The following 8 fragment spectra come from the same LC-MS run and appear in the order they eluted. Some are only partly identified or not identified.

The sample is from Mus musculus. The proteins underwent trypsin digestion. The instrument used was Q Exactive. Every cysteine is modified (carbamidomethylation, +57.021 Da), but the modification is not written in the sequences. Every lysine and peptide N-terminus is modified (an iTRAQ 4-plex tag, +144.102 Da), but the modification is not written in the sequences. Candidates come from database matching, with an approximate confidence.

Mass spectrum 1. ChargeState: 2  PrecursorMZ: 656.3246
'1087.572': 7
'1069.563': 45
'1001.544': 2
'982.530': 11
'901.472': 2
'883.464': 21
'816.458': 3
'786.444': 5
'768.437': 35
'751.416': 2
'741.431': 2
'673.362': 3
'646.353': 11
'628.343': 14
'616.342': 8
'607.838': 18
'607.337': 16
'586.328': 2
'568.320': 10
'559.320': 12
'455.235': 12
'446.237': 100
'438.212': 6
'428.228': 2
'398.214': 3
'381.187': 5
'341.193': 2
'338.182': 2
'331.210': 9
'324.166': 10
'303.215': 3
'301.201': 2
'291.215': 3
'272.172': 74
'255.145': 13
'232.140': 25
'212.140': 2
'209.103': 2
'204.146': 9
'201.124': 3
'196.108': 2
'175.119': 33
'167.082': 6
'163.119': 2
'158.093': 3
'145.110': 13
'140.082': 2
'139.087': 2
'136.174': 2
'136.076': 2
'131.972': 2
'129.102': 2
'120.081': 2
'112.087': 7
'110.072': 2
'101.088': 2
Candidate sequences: {"SVDISLGGS(ph)PR": "firm"}
Monoisotopic mass: 1310.6353 Da
Explained intensity: 77%
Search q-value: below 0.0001
Measured neutral mass: 1310.635 Da
Explained peaks:
| m/z | ion |
|---|---|
| 112.087 | Imm-R-NH3 |
| 145.110 | cleaved tag |
| 158.093 | y1-NH3 |
| 175.119 | y1 |
| 201.124 | int IS |
| 204.146 | a1 |
| 232.140 | b1 |
| 255.145 | y2-NH3 |
| 272.172 | y2 |
| 303.215 | a2 |
| 331.210 | b2 |
| 341.193 | y3-H3PO4 |
| 398.214 | y4-H3PO4 |
| 428.228 | b3-H2O |
| 446.237 | b3 |
| 455.235 | y5-H3PO4 |
| 559.320 | b4 |
| 568.320 | y6-H3PO4 |
| 607.337 | p-H3PO4^2 |
| 607.838 | p-H3PO4^2 M+1 |
| 628.343 | b5-H2O |
| 646.353 | b5 |
| 741.431 | b6-H2O |
| 768.437 | y8-H3PO4 |
| 816.458 | b7 |
| 883.464 | y9-H3PO4 |
| 982.530 | y10-H3PO4 |

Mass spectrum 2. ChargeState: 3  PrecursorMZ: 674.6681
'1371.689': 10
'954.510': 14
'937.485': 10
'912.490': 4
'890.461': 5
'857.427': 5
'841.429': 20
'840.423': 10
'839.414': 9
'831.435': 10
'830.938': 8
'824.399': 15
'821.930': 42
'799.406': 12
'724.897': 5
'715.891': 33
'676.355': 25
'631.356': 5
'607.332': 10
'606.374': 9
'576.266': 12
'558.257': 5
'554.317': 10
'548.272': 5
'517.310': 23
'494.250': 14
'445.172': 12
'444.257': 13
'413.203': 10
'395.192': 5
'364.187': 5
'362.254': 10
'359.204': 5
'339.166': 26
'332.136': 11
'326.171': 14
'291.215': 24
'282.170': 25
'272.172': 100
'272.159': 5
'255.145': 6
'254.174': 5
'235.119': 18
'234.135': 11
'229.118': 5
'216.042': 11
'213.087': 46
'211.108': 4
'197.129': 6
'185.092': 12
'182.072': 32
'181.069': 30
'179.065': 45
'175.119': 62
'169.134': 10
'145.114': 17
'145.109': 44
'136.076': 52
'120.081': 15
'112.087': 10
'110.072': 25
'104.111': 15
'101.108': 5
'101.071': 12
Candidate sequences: {"HPDISYILGTEGRS(ph)PR": "good", "HPDISYILGT(ph)EGRSPR": "speculative"}
These differ only in where the modification sits.
Monoisotopic mass: 2020.9853 Da
Explained intensity: 58%
Measured neutral mass: 2020.982 Da
Explained peaks for the leading candidate:
| m/z | ion |
|---|---|
| 110.072 | Imm-H |
| 112.087 | Imm-R-NH3 |
| 136.076 | Imm-Y |
| 145.109 | cleaved tag |
| 175.119 | y1 |
| 185.092 | int PD-CO |
| 213.087 | int PD |
| 229.118 | int DI |
| 254.174 | a1 |
| 255.145 | y2-NH3 |
| 272.159 | int LGT |
| 272.172 | y2 |
| 282.170 | b1 |
| 326.171 | int PDI |
| 364.187 | int ISY |
| 413.203 | int PDIS |
| 494.250 | b3 |
| 554.317 | y5-H3PO4 |
| 576.266 | int PDISY |
| 607.332 | b4 |
| 676.355 | b5-H2O |
| 715.891 | y13-H3PO4^2 |
| 821.930 | y15-H3PO4^2 |
| 839.414 | b6-H2O |
| 840.423 | b6-H2O M+1 |
| 841.429 | y8-H3PO4 |
| 857.427 | b6 |
| 954.510 | y9-H3PO4 |

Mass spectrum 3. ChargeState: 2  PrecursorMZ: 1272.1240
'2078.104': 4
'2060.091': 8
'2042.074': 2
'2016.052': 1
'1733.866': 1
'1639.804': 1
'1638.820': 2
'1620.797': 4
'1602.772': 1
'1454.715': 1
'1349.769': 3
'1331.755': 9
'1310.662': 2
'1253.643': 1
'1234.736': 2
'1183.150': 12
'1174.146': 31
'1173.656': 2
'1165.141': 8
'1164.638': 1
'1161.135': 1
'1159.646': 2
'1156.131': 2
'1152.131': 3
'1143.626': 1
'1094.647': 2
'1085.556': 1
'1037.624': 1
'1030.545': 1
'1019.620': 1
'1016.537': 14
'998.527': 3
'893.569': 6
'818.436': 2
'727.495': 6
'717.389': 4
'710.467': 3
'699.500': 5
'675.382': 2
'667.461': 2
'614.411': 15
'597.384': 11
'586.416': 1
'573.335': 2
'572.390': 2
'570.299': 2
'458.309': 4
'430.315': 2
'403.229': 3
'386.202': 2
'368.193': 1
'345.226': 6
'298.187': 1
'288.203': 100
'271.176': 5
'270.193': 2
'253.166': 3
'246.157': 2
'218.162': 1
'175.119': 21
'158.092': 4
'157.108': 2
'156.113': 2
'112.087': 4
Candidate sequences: {"TVIRLPS(ph)GSGPAS(ph)PTTGSAVDIR": "fair", "TVIRLPS(ph)GSGPASPT(ph)TGSAVDIR": "speculative"}
These differ only in where the modification sits.
Measured neutral mass: 2542.233 Da
Explained peaks for the leading candidate:
| m/z | ion |
|---|---|
| 112.087 | Imm-R-NH3 |
| 157.108 | y1-H2O |
| 158.092 | y1-NH3 |
| 175.119 | y1 |
| 218.162 | a1 |
| 246.157 | b1 |
| 270.193 | y2-H2O |
| 271.176 | y2-NH3 |
| 288.203 | y2 |
| 345.226 | b2 |
| 386.202 | y3-NH3 |
| 403.229 | y3 |
| 430.315 | a3 |
| 458.309 | b3 |
| 573.335 | y5 |
| 586.416 | a4 |
| 597.384 | b4-NH3 |
| 614.411 | b4 |
| 699.500 | a5 |
| 710.467 | b5-NH3 |
| 717.389 | y7 |
| 727.495 | b5 |
| 818.436 | y8 |
| 893.569 | b7-H3PO4 |
| 998.527 | y10-H2O |
| 1016.537 | y10 |
| 1037.624 | b9-H3PO4 |
| 1085.556 | y11-H3PO4 |
| 1094.647 | b10-H3PO4 |
| 1253.643 | y13-H3PO4 |
| 1310.662 | y14-H3PO4 |
| 1454.715 | y16-H3PO4 |

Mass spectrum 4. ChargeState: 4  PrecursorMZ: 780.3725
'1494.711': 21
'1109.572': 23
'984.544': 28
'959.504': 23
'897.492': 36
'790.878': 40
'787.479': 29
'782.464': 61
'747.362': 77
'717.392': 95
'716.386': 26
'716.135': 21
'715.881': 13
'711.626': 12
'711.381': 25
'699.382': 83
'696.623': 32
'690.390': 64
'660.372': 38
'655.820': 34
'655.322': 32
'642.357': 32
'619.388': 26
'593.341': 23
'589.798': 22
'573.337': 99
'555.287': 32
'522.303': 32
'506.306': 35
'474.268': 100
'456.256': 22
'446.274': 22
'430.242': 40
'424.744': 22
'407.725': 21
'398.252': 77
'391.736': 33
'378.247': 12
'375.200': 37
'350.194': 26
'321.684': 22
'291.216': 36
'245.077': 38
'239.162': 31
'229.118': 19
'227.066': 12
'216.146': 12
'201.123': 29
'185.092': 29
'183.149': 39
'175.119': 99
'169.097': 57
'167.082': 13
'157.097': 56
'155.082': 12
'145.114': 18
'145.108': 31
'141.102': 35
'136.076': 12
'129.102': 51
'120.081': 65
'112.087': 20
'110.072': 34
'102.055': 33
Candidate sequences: {"ETVVSGPLGVEDISPSMS(ph)PDDKSFTR": "good"}
Monoisotopic mass: 3117.4821 Da
Explained intensity: 62%
Measured neutral mass: 3117.461 Da
Explained peaks:
| m/z | ion |
|---|---|
| 102.055 | Imm-E |
| 112.087 | Imm-R-NH3 |
| 120.081 | Imm-F |
| 129.102 | int GV-CO |
| 145.108 | cleaved tag |
| 155.082 | int GP |
| 157.097 | int GV |
| 167.082 | int SP-H2O |
| 175.119 | y1 |
| 185.092 | int SP |
| 201.123 | int TV |
| 227.066 | int ED-H2O |
| 229.118 | int VE |
| 245.077 | int ED |
| 375.200 | b2 |
| 391.736 | y5^2 |
| 446.274 | a3 |
| 456.256 | b3-H2O |
| 474.268 | b3 |
| 555.287 | y8^2 |
| 573.337 | b4 |
| 589.798 | y9-H3PO4^2 |
| 642.357 | b5-H2O |
| 655.322 | y10-H3PO4^2 |
| 655.820 | y10-H3PO4^2 M+1 |
| 660.372 | b5 |
| 699.382 | b6-H2O |
| 717.392 | b6 |
| 747.362 | y12-H3PO4^2 |
| 782.464 | y5 |
| 790.878 | y13-H3PO4^2 |
| 897.492 | y6 |
| 984.544 | b9 |
| 1109.572 | y8 |

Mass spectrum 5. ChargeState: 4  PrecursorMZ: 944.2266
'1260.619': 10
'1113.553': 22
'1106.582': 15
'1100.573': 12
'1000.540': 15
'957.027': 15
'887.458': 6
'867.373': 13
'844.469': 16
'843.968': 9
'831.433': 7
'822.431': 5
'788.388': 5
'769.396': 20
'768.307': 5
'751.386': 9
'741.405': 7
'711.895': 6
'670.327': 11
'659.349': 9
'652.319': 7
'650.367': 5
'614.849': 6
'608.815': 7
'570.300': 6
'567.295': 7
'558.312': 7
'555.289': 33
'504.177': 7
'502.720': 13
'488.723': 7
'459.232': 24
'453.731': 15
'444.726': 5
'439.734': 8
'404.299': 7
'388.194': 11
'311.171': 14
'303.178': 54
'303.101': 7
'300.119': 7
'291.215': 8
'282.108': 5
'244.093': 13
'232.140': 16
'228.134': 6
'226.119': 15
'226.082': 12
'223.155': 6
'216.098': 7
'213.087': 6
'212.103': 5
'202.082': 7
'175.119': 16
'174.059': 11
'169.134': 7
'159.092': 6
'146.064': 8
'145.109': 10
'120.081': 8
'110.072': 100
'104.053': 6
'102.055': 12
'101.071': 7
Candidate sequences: {"SSS(ph)APNVHINTIEPVNIDEKFPEVELQDQR": "tentative", "SS(ph)SAPNVHINTIEPVNIDEKFPEVELQDQR": "tentative"}
These differ only in where the modification sits.
Measured neutral mass: 3772.877 Da
Explained peaks for the leading candidate:
| m/z | ion |
|---|---|
| 101.071 | Imm-Q |
| 102.055 | Imm-E |
| 110.072 | Imm-H |
| 120.081 | Imm-F |
| 145.109 | cleaved tag |
| 175.119 | y1 |
| 212.103 | int PN |
| 216.098 | int NT |
| 228.134 | int IN |
| 232.140 | b1 |
| 244.093 | int QD |
| 303.178 | y2 |
| 311.171 | int PNV |
| 388.194 | b3-H3PO4 |
| 453.731 | b8-H3PO4^2 |
| 459.232 | b4-H3PO4 |
| 502.720 | b8^2 |
| 567.295 | b10-H3PO4^2 |
| 659.349 | y5 |
| 670.327 | b6-H3PO4 |
| 768.307 | b6 |
| 769.396 | b7-H3PO4 |
| 788.388 | y6 |
| 822.431 | y12-H2O^2 |
| 831.433 | y12^2 |
| 867.373 | b7 |
| 887.458 | y7 |
| 1100.573 | y17^2 |
| 1113.553 | y9 |
| 1260.619 | y10 |

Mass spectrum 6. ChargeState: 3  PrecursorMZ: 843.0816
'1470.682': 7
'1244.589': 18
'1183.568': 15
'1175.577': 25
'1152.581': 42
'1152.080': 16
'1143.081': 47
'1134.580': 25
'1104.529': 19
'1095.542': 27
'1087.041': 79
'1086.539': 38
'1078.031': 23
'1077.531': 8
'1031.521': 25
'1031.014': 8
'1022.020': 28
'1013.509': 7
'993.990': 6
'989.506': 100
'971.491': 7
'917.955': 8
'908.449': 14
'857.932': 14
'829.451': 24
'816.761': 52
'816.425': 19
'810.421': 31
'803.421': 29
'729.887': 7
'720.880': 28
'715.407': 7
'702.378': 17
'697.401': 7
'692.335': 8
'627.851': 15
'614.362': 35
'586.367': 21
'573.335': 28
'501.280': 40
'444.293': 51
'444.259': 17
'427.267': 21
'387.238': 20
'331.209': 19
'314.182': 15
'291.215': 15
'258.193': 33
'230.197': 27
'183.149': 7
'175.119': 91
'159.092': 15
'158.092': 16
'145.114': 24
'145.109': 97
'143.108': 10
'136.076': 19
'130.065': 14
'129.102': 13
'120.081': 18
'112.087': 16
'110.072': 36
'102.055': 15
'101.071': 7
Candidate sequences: {"LEGGLTGGLSRS(ph)ADWTEELGVR": "good"}
Monoisotopic mass: 2526.2237 Da
Explained intensity: 63%
Measured neutral mass: 2526.223 Da
Explained peaks:
| m/z | ion |
|---|---|
| 102.055 | Imm-E |
| 112.087 | Imm-R-NH3 |
| 145.109 | cleaved tag |
| 158.092 | y1-NH3 |
| 159.092 | Imm-W |
| 175.119 | y1 |
| 230.197 | a1 |
| 258.193 | b1 |
| 314.182 | y3-NH3 |
| 331.209 | y3 |
| 387.238 | b2 |
| 427.267 | y4-NH3 |
| 444.259 | b3 |
| 444.293 | y4 |
| 501.280 | b4 |
| 573.335 | y5 |
| 586.367 | a5 |
| 614.362 | b5 |
| 627.851 | b12-H3PO4^2 |
| 697.401 | b6-H2O |
| 702.378 | y6 |
| 715.407 | b6 |
| 720.880 | b14-H3PO4^2 |
| 803.421 | y7 |
| 810.421 | p-H3PO4^3 |
| 829.451 | b8 |
| 857.932 | y16-H3PO4^2 |
| 908.449 | y17-H3PO4^2 |
| 971.491 | y8-H2O |
| 989.506 | y8 |
| 1022.020 | y20-H3PO4^2 |
| 1086.539 | y9-H2O |
| 1104.529 | y9 |
| 1175.577 | y10 |
| 1244.589 | y11-H3PO4 |

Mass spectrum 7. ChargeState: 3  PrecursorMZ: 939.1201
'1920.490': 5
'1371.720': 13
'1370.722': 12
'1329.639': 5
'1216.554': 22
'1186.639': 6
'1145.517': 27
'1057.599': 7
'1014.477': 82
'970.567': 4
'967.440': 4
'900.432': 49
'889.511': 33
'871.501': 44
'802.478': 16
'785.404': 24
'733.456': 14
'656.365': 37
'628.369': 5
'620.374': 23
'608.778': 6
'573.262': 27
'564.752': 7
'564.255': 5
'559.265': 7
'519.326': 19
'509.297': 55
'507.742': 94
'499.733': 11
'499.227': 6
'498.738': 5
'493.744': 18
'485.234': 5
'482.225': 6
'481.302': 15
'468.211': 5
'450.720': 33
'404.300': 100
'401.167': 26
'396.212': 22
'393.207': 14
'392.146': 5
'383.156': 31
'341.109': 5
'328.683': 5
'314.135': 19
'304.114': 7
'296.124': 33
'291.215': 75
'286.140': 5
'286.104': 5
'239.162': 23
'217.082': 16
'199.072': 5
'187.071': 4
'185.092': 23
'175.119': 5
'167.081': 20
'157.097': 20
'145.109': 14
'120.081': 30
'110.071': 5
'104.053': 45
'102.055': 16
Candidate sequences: {"HNLFEDNMALPSESVSS(ph)LTDLK": "good", "HNLFEDNMALPSESVS(ph)SLTDLK": "speculative"}
These differ only in where the modification sits.
Monoisotopic mass: 2814.3391 Da
Explained intensity: 84%
Measured neutral mass: 2814.338 Da
Explained peaks for the leading candidate:
| m/z | ion |
|---|---|
| 102.055 | Imm-E |
| 104.053 | Imm-M |
| 110.071 | Imm-H |
| 120.081 | Imm-F |
| 145.109 | cleaved tag |
| 157.097 | int PS-CO |
| 167.081 | int PS-H2O |
| 185.092 | int PS |
| 199.072 | int SE-H2O |
| 217.082 | int SE |
| 286.104 | int SES-H2O |
| 291.215 | y1 |
| 296.124 | int PSE-H2O |
| 304.114 | int SES |
| 314.135 | int PSE |
| 328.683 | b4^2 |
| 392.146 | int FED |
| 393.207 | b5^2 |
| 396.212 | b2 |
| 401.167 | int PSES |
| 404.300 | y2 |
| 450.720 | b6^2 |
| 481.302 | a3 |
| 498.738 | b7-H2O^2 |
| 499.227 | b7-NH3^2 |
| 507.742 | b7^2 |
| 509.297 | b3 |
| 519.326 | y3 |
| 564.255 | b8-H2O^2 |
| 564.752 | b8-NH3^2 |
| 573.262 | b8^2 |
| 608.778 | b9^2 |
| 620.374 | y4 |
| 628.369 | a4 |
| 656.365 | b4 |
| 733.456 | y5 |
| 785.404 | b5 |
| 802.478 | y6-H3PO4 |
| 889.511 | y7-H3PO4 |
| 900.432 | b6 |
| 1014.477 | b7 |
| 1145.517 | b8 |
| 1216.554 | b9 |
| 1329.639 | b10 |

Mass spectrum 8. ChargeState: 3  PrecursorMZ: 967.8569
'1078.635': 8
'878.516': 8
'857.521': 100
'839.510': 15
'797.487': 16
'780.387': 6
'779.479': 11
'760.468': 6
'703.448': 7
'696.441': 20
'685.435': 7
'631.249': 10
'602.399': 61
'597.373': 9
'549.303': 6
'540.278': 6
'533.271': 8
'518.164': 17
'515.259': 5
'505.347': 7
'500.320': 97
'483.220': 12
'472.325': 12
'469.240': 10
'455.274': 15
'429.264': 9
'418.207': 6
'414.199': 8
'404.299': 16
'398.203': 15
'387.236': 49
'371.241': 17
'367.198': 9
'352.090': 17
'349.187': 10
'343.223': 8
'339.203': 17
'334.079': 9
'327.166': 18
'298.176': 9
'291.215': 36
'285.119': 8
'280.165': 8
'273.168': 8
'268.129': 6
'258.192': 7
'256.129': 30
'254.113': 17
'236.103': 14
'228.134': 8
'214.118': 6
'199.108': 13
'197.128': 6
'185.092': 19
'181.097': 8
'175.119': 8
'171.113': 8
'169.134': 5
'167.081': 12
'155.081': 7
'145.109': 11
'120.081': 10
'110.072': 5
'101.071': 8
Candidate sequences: {"IEIPVTPTSQSVPSS(ph)PSIPGTPTLK": "speculative", "IEIPVTPT(ph)SQSVPSSPSIPGTPTLK": "speculative", "IEIPVTPTS(ph)QSVPSSPSIPGTPTLK": "speculative", "IEIPVTPTSQSVPSSPS(ph)IPGTPTLK": "speculative"}
These differ only in where the modification sits.
Measured neutral mass: 2900.549 Da
Explained peaks for the leading candidate:
| m/z | ion |
|---|---|
| 101.071 | Imm-Q |
| 145.109 | cleaved tag |
| 155.081 | int PG |
| 167.081 | int PS-H2O |
| 169.134 | int PV-CO |
| 171.113 | int TP-CO |
| 181.097 | int TP-H2O |
| 185.092 | int PS |
| 197.128 | int PV |
| 199.108 | int TP |
| 256.129 | int PGT |
| 258.192 | b1 |
| 280.165 | int PVT-H2O |
| 291.215 | y1 |
| 298.176 | int PVT |
| 334.079 | int PSS(ph)-H2O |
| 343.223 | y5-H2O^2 |
| 352.090 | int PSS(ph) |
| 387.236 | b2 |
| 404.299 | y2 |
| 414.199 | int PTSQ |
| 429.264 | y7^2 |
| 472.325 | a3 |
| 500.320 | b3 |
| 505.347 | y3 |
| 597.373 | b4 |
| 602.399 | y4 |
| 685.435 | y5-H2O |
| 696.441 | b5 |
| 703.448 | y5 |
| 760.468 | y6 |
| 779.479 | b6-H2O |
| 797.487 | b6 |
| 839.510 | y7-H2O |
| 857.521 | y7 |